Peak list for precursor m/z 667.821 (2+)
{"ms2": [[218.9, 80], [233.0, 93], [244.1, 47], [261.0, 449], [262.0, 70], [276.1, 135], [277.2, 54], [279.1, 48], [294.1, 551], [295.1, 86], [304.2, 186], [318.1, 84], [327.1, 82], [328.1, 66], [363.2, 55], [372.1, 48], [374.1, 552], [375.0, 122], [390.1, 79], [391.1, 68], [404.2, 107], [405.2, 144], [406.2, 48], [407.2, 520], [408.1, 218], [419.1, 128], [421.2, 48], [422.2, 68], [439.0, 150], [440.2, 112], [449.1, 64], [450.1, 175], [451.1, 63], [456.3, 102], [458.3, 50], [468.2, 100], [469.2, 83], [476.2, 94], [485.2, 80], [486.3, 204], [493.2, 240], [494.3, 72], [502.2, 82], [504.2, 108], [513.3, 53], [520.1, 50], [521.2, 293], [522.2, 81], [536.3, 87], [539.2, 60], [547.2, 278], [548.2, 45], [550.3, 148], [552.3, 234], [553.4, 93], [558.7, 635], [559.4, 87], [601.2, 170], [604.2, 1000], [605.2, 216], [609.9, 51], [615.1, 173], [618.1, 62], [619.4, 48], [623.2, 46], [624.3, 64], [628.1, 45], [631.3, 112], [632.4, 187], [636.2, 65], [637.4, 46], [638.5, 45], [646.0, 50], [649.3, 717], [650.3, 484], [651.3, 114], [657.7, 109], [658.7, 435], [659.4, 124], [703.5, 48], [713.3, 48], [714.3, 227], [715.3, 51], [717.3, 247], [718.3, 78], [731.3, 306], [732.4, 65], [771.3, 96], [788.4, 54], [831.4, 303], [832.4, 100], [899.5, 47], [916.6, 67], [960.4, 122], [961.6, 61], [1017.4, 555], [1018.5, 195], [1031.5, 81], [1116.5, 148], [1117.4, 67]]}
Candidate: AFVGENLGGADER
Assignment confidence: secure, 99%
Calculated mass: 1333.6262 Da | Matched intensity: 42% | Cleavages seen: 10 of 12 | From protein: Precorrin-6Y C5,15-methyltransferase (Decarboxylating) (HNR31_002705, A0A7V9Z8H4) | Position in protein: 165-177 | Protein's organism: Thermaerobacillus caldiproteolyticus | Order not fixed by the main ion series: G9-A10, E12-R13
Interpreted peaks: 304.2 y2, 318.1 b3, 419.1 y3, 476.2 a5, 486.3 b5-H2O, 504.2 b5, 547.2 y5, 548.2 y5 13C, 558.7 y11^2, 601.2 b6-NH3, 604.2 y6, 605.2 y6 13C, 632.4 y12^2, 658.7 parent-H2O^2, 713.3 b7-H2O, 714.3 b7-NH3, 715.3 b7-NH3 13C, 717.3 y7, 718.3 y7 13C, 731.3 b7, 732.4 b7 13C, 771.3 b8-NH3, 788.4 b8, 831.4 y8, 832.4 y8 13C, 899.5 b10-NH3, 960.4 y9, 1017.4 y10, 1018.5 y10 13C, 1031.5 b11, 1116.5 y11, 1117.4 y11 13C

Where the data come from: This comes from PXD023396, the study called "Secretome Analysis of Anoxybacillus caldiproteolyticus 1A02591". Sample from Thermaerobacillus caldiproteolyticus. Recorded for this sample: strain: 1A02591; material: culture supernatant (secretome); medium: casein medium (0.3% casein, 0.2% yeast extract, artificial seawater, pH 7.5); time: 12 h growth at 55°C; extract: TCA/acetone precipitated proteins, trypsin digest; genome: JAEILW000000000. Proteins were proteolysed with trypsin. Instrument: LTQ Orbitrap Elite; fragmentation: CID. Expect fragment mass errors of up to 0.5 m/z.